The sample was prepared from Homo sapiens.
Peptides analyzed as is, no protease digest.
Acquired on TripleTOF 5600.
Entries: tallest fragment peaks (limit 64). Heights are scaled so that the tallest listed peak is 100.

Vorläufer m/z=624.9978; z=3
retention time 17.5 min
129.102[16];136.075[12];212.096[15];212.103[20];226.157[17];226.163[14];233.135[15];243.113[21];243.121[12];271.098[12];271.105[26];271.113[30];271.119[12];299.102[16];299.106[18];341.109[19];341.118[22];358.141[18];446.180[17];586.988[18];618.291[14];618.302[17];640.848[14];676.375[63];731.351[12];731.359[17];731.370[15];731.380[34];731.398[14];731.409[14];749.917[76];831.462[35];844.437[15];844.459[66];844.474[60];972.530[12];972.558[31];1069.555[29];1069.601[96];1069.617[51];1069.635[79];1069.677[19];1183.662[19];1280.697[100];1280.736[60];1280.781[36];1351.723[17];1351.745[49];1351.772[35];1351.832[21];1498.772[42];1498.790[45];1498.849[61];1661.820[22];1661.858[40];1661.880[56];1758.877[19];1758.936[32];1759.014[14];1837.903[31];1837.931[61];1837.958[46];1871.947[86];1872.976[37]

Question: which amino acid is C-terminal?
G = glycine.

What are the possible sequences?
NPYFAPNPKIIRQEEG
Certainty: 99%
Not ruled out: n/a

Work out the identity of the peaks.
imm Y at 136.075, b2 at 212.103, b3-17 at 358.141, y15(3+) at 586.988, y5 at 618.291, y11(2+) at 640.848, y12(2+) at 676.375, y6 at 731.370, y13(2+) at 749.917, y14(2+) at 831.462, y7 at 844.459, y8 at 972.558, y9 at 1069.601, y10 at 1183.662, y11 at 1280.697, y12 at 1351.723, y13 at 1498.790, y14 at 1661.858, y15 at 1758.936, p at 1872.976